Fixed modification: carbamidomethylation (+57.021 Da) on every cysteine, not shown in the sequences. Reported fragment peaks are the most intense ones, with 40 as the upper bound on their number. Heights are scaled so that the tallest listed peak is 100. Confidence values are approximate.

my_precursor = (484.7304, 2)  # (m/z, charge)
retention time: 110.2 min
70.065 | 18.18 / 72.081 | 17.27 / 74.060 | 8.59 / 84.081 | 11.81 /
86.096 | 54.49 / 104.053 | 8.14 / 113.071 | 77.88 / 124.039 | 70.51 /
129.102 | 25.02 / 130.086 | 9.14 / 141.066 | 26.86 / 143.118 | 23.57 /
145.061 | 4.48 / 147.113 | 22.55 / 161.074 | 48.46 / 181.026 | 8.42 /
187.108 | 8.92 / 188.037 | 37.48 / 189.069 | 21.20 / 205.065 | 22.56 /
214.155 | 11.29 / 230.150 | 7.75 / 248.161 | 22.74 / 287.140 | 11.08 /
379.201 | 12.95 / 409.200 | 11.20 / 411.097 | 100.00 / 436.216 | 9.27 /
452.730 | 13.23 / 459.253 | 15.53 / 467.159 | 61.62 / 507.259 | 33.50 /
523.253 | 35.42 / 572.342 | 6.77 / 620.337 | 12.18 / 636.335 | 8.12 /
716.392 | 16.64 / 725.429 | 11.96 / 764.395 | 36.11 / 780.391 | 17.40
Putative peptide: GM[+15.9949]GSIGAMTK (98%)
Modifications: oxidation on M2
Formula: C38H69N11O14S2
Monoisotopic mass: 967.4467 Da
Bonds covered: 6 of 9
Order not fixed by the main ion series: G1-M2, G3-S4, G6-A7
Peaks accounted for:
147.113 y1 +K
248.161 y2 +T
379.201 y3 +M
507.259 y5 +GA
620.337 y6 +I
764.395 y8 +GS
205.065 b2 +GM[+15.9949]
129.102 y1-H2O
130.086 y1-NH3
230.150 y2-H2O
141.066 b2-CH4SO
452.730 precursor-CH4SO^2
74.060 immonium T
84.081 immonium K-NH3
86.096 immonium L/I
104.053 immonium M

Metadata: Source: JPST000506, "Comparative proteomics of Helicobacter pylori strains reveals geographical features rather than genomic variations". Conditions of this sample: organism: Helicobacter pylori. Digested with trypsin.